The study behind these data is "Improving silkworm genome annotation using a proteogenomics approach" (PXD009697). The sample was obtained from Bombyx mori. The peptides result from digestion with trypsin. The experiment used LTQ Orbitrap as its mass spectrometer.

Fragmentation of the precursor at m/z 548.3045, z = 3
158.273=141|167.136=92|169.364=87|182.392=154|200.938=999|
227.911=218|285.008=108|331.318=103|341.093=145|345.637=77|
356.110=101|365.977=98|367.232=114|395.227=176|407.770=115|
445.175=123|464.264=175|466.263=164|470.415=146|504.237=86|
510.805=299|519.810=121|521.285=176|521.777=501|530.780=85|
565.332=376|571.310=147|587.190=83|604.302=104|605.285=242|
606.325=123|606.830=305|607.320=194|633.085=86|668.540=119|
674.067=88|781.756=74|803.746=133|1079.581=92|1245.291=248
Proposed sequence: EGLIAVVVGTVTN[Deamidated]DVR
Chance of being right: 55%
Matched peaks: 395.227 (b4-H2O); 466.263 (b5-H2O); 504.237 (y4); 521.777 (y10-H2O²⁺); 530.780 (y10²⁺); 565.332 (b6-H2O); 571.310 (y11-H2O²⁺); 605.285 (y5); 606.830 (y12-H2O²⁺); 607.320 (y12-NH3²⁺)